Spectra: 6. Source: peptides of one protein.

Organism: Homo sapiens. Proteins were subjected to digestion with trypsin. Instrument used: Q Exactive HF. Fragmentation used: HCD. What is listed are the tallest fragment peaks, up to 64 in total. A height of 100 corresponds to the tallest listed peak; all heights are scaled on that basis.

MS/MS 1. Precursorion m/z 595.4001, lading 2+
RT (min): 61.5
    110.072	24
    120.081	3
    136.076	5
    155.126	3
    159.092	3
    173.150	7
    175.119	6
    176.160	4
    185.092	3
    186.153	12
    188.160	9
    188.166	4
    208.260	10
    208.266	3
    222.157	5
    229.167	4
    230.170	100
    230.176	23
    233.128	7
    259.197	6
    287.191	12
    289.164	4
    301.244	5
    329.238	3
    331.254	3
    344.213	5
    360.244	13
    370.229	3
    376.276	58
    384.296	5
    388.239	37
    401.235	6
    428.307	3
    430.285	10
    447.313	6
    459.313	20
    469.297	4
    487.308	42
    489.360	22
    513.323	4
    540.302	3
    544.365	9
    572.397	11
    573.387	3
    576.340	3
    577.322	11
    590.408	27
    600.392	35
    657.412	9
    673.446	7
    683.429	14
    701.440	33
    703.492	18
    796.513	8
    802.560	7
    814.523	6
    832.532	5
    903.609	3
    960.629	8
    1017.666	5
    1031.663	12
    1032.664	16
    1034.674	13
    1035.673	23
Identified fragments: 376.276 = y1; 489.360 = y2; 590.408 = y3; 703.492 = y4; 802.560 = y5; 903.609 = y6; 287.191 = b1; 388.239 = b2; 487.308 = b3; 600.392 = b4; 701.440 = b5; 814.523 = b6; 572.397 = y3-H2O; 573.387 = y3-NH3; 370.229 = b2-H2O; 469.297 = b3-H2O; 683.429 = b5-H2O; 796.513 = b6-H2O; 259.197 = a1; 360.244 = a2; 459.313 = a3; 673.446 = a5; 230.170 = whole tag
Putative peptide: (tmt)-GTVLTIK(tmt)
Est. probability: 99%

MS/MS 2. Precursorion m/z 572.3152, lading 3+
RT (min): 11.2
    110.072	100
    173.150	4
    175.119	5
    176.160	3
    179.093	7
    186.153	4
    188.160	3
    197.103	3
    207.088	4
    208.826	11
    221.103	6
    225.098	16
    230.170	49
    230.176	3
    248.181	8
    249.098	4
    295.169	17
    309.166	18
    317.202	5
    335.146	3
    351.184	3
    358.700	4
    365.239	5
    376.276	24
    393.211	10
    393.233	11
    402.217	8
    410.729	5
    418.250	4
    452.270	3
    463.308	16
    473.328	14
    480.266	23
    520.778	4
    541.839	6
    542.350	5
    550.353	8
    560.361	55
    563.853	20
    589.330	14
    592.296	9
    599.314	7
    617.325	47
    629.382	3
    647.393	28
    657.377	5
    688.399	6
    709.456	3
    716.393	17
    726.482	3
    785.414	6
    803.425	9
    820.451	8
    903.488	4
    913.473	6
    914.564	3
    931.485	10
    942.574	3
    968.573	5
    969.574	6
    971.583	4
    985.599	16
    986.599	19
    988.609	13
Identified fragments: 376.276 = y1; 463.308 = y2; 560.361 = y3; 647.393 = y4; 393.233 = b1; 480.266 = b2; 617.325 = b3; 309.166 = b3^2; 716.393 = b4; 358.700 = b4^2; 803.425 = b5; 402.217 = b5^2; 931.485 = b6; 542.350 = y3-H2O; 629.382 = y4-H2O; 599.314 = b3-H2O; 785.414 = b5-H2O; 393.211 = b5-H2O^2; 913.473 = b6-H2O; 365.239 = a1; 452.270 = a2; 589.330 = a3; 688.399 = a4; 903.488 = a6; 197.103 = int. SH-CO; 207.088 = int. SH-H2O; 225.098 = int. SH; 110.072 = immonium H; 230.170 = whole tag
Putative peptide: (tmt)-YSHVSQHSPSK(tmt)
Est. probability: 99%

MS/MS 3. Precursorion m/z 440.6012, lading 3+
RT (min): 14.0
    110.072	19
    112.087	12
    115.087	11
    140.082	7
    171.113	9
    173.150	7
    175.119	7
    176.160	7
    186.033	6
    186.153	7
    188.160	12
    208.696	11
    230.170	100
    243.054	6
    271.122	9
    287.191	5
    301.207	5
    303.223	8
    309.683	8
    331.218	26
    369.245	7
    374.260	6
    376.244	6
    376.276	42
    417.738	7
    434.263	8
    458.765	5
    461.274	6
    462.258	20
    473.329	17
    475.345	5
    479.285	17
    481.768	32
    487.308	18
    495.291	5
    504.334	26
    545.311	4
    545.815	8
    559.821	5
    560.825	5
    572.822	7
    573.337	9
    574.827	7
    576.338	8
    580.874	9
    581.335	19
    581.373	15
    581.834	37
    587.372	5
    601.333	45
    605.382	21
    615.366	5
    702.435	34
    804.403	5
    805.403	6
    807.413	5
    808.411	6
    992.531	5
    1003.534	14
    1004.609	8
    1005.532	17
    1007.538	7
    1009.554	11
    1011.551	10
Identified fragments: 376.276 = y1; 504.334 = y2; 605.382 = y3; 702.435 = y4; 495.291 = y6^2; 331.218 = b1; 462.258 = b2; 309.683 = b3^2; 487.308 = y2-NH3; 587.372 = y3-H2O; 601.333 = b3-NH3; 303.223 = a1; 434.263 = a2; 112.087 = immonium R-NH3; 230.170 = whole tag
Putative peptide: (tmt)-TMRPTQK(tmt)
Est. probability: 99%

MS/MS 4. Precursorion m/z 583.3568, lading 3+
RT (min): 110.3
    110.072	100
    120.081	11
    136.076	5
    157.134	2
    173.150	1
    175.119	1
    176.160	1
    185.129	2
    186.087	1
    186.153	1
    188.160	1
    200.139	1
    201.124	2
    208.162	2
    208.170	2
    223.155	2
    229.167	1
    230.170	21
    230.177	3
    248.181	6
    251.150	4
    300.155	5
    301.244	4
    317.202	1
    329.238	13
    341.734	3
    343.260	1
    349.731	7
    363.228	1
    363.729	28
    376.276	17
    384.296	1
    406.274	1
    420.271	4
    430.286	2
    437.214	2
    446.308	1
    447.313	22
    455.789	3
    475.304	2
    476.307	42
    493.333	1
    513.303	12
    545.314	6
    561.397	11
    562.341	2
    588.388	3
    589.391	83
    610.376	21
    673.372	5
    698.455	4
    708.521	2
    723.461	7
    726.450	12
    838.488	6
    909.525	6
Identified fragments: 376.276 = y1; 447.313 = y2; 610.376 = y3; 723.461 = y4; 838.488 = y5; 909.525 = y6; 329.238 = b1; 476.307 = b2; 589.391 = b3; 726.450 = b4; 363.729 = b4^2; 420.271 = b5^2; 455.789 = b6^2; 513.303 = b7^2; 430.286 = y2-NH3; 301.244 = a1; 561.397 = a3; 698.455 = a4; 157.134 = int. LA-CO; 185.129 = int. LA; 223.155 = int. LH-CO; 251.150 = int. LH; 300.155 = int. LAD; 437.214 = int. HLAD; 110.072 = immonium H; 120.081 = immonium F; 136.076 = immonium Y; 230.170 = whole tag
Putative peptide: (tmt)-VFLHLADIYAK(tmt)
Est. probability: 99%

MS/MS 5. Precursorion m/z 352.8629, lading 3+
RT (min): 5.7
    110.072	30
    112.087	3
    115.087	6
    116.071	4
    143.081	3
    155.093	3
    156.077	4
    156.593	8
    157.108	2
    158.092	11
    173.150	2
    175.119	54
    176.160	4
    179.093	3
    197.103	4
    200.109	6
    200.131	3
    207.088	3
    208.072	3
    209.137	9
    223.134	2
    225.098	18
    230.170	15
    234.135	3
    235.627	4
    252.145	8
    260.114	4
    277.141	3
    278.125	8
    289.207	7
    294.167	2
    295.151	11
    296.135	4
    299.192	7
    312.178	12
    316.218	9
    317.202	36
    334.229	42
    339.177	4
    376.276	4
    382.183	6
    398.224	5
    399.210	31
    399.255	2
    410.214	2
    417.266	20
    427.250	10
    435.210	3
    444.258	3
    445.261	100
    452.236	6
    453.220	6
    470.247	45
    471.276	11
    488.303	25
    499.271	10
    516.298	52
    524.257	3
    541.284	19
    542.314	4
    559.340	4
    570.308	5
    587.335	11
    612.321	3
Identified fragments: 175.119 = y1; 312.178 = y2; 156.593 = y2^2; 399.210 = y3; 200.109 = y3^2; 470.247 = y4; 235.627 = y4^2; 541.284 = y5; 612.321 = y6; 317.202 = b1; 445.261 = b2; 516.298 = b3; 587.335 = b4; 157.108 = y1-H2O; 158.092 = y1-NH3; 294.167 = y2-H2O; 295.151 = y2-NH3; 382.183 = y3-NH3; 452.236 = y4-H2O; 453.220 = y4-NH3; 524.257 = y5-NH3; 427.250 = b2-H2O; 499.271 = b3-NH3; 570.308 = b4-NH3; 289.207 = a1; 417.266 = a2; 488.303 = a3; 559.340 = a4; 115.087 = int. AA-CO; 143.081 = int. AA; 197.103 = int. SH-CO; 207.088 = int. SH-H2O; 225.098 = int. SH; 278.125 = int. ASH-H2O; 296.135 = int. ASH; 110.072 = immonium H; 112.087 = immonium R-NH3; 230.170 = whole tag
Putative peptide: (tmt)-SQAAASHR
Est. probability: 99%

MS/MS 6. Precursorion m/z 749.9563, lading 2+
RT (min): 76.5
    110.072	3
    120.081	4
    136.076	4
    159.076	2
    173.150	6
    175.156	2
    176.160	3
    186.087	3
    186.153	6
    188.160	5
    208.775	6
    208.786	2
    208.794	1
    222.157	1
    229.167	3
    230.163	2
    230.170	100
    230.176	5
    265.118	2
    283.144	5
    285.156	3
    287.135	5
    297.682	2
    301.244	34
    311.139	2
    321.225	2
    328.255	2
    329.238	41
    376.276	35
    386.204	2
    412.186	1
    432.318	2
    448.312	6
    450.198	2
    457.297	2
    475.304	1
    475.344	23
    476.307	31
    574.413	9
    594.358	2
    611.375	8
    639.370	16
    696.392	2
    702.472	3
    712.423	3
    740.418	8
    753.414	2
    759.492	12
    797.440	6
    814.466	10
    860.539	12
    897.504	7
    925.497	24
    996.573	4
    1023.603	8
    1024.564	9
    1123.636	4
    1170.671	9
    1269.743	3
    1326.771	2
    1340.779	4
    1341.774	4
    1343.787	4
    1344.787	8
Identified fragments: 376.276 = y1; 475.344 = y2; 574.413 = y3; 702.472 = y4; 759.492 = y5; 860.539 = y6; 1023.603 = y7; 1170.671 = y8; 329.238 = b1; 476.307 = b2; 639.370 = b3; 740.418 = b4; 797.440 = b5; 925.497 = b6; 1024.564 = b7; 1123.636 = b8; 301.244 = a1; 448.312 = a2; 611.375 = a3; 712.423 = a4; 897.504 = a6; 996.573 = a7; 159.076 = int. TG; 186.087 = int. GQ; 265.118 = int. YT; 283.144 = int. FY-CO; 285.156 = int. GQV; 287.135 = int. TGQ; 311.139 = int. FY; 386.204 = int. TGQV; 412.186 = int. FYT; 450.198 = int. YTGQ; 120.081 = immonium F; 136.076 = immonium Y; 230.170 = whole tag
Putative peptide: (tmt)-VFYTGQVVK(tmt)
Est. probability: 99%

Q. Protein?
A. Protein RRP5 homolog (PDCD11, Q14690).